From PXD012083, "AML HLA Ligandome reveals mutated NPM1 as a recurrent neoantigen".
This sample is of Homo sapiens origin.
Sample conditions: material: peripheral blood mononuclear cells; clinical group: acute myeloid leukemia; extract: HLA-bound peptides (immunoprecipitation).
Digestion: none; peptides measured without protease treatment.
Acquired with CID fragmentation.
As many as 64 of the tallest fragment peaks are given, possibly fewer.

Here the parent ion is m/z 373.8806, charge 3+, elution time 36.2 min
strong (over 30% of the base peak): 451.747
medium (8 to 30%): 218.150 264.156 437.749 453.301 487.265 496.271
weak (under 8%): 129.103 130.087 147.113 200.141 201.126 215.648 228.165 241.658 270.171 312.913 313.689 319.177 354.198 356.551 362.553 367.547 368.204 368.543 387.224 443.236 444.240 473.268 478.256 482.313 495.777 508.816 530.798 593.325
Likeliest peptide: RVRDVFEAK [0.99]
Modified residues: none | Calculated monoisotopic mass: 1118.6196 Da | Error: +0.3 ppm | Protein match: Inosine-5'-monophosphate dehydrogenase 2 (IMPDH2, P12268) | Position in protein: 126-134
Peak assignments: y1-H2O at 129.103, y1-NH3 at 130.087, y1 at 147.113, y2-H2O at 200.141, y2-NH3 at 201.126, y2 at 218.150, b4²⁺ at 264.156, b5²⁺ at 313.689, precursor-NH3³⁺ at 368.204, b6²⁺ at 387.224, b7-NH3²⁺ at 443.236, b7²⁺ at 451.747, b8-H2O²⁺ at 478.256, b8²⁺ at 487.265, y5 at 593.325